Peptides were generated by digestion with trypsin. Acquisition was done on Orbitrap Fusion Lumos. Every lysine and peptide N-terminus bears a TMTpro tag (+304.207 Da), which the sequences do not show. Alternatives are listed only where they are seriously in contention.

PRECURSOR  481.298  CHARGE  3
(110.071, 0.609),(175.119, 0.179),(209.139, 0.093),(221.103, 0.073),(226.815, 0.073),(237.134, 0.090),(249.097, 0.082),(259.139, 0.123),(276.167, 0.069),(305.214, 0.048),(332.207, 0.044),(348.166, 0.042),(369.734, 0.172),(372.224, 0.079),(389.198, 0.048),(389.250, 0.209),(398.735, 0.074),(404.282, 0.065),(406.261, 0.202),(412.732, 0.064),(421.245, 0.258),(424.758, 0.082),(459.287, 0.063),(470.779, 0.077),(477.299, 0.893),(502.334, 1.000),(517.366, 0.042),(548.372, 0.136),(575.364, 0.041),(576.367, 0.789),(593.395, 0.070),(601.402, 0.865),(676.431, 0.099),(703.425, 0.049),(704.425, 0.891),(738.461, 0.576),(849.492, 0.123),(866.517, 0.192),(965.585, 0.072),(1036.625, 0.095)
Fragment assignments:
175.119  y1+ +R
276.167  y2+ +T
389.250  y3+ +L
502.334  y4+ +I
601.402  y5+ +V
738.461  y6+ +H
369.734  y6++
866.517  y7+ +Q
965.585  y8+ +V
1036.625  y9+ +A
406.261  b1+ +T
477.299  b2+ +A
576.367  b3+ +V
704.425  b4+ +Q
421.245  b5++ +H
470.779  b6++ +V
259.139  y2-NH3+
372.224  y3-NH3+
849.492  y7-NH3+
424.758  y7-H2O++
459.287  b2-H2O+
412.732  b5-NH3++
548.372  a3+
676.431  a4+
209.139  internal-HV-CO
237.134  internal-HV
110.071  H immonium
305.214  whole tag
Peptide matches:
1) TAVQHVILTR: 99%
PTMs: only the fixed ones | Chemical formula: C58[13C]7H113N17[15N]2O17 | Monoisotopic mass: 1440.8737 Da | Intensity explained: 92% | Cleavages seen: 9 of 9 | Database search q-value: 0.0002 | Measured neutral mass: 1440.872 Da | Residues whose order the peaks leave open: none